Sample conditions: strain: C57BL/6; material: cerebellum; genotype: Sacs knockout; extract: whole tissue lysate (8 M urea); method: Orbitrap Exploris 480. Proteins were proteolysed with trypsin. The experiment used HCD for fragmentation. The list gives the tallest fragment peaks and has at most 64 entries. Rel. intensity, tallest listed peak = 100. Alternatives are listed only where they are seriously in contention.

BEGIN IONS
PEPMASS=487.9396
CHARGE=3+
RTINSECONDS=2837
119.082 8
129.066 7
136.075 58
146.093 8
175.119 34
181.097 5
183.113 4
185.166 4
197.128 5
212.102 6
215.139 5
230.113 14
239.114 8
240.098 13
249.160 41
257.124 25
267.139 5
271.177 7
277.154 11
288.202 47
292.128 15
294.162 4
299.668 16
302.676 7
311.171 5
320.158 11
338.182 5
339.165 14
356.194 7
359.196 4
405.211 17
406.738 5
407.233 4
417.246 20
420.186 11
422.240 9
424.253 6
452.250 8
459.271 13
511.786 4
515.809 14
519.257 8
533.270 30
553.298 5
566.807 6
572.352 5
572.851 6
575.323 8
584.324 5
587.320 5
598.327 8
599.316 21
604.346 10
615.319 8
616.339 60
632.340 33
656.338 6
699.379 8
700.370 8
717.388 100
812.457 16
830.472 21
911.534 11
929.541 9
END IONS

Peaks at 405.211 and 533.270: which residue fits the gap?
With a residue mass of 128.059, glutamine (Q) matches the gap of 128.059.

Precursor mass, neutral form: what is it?
1460.797 Da = 3 × (m/z − 1.00728).

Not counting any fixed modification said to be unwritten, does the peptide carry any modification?
No modification to report.

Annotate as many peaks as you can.
- y(6), 717.388
- y(5), 616.339
- imm Y, 136.075
- y(2), 288.202
- a(2), 249.160
- y(1), 175.119
- b(5), 632.340
- b(4), 533.270
- QQ internal, 257.124
- y(5)-NH3, 599.316
- y(7), 830.472
- y(3), 417.246
- b(3), 405.211
- y(7)-H2O, 812.457
- y(5)-H2O²⁺, 299.668
- YQ internal, 292.128
- TQ internal, 230.113
- b(2), 277.154
- YQQ internal, 420.186
- y(8)-H2O, 911.534
- a(5), 604.346
- y(8), 929.541
- y(6)-H2O, 699.379
- b(5)-NH3, 615.319
- YQQV internal, 519.257
- y(5)-H2O, 598.327
- y(2)-NH3, 271.177
- QQV internal, 356.194
- TQ-H2O internal, 212.102
- y(10)-H2O²⁺, 584.324
- LT internal, 215.139
- LT-H2O internal, 197.128
- y(7)-H2O²⁺, 406.738
- y(6)²⁺, 359.196

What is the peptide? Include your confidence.
LYQQVLTQAELR
Conf.: very high, 99%

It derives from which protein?
Spectrin beta chain, erythrocytic (Sptb, P15508, Mus musculus), residues 821 to 832.